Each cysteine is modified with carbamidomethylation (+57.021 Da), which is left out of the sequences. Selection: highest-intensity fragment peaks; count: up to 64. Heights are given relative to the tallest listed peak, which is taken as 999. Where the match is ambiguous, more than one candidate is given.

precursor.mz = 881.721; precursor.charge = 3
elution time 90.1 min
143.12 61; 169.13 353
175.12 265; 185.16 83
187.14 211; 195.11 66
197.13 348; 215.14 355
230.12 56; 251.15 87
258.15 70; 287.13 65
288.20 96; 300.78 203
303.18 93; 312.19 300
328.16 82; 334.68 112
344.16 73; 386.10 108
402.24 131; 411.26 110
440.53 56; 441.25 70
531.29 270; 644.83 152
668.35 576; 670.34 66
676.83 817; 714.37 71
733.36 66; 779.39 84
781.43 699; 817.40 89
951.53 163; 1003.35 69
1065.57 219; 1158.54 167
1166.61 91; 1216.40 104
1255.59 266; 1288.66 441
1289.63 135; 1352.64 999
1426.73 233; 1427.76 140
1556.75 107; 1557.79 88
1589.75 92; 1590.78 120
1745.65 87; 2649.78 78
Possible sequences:
1) CPEM[+15.9949]TDQAHMPYTNAVIHEVQR (0.80)
Neutral mass: 2642.141 Da
Interpreted peaks:
mz,ion
175.12,y1 +R
303.18,y2 +Q
402.24,y3 +V
531.29,y4 +E
668.35,y5 +H
334.68,y5++
781.43,y6 +I
951.53,y8 +AV
1065.57,y9 +N
1166.61,y10 +T
1426.73,y12 +PY
1557.79,y13 +M
779.39,y13++
1745.65,b15-H2O
287.13,internal-TNA

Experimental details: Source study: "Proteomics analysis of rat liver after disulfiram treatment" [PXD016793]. The sample originates from Rattus norvegicus. Conditions of this sample: strain: Sprague-Dawley; material: liver; treatment: none (standard diet alone); dose: 0 mg/kg body weight; medium: standard diet; time: 12 weeks. The digesting enzyme was trypsin. Recorded with HCD fragmentation (instrument: Q Exactive).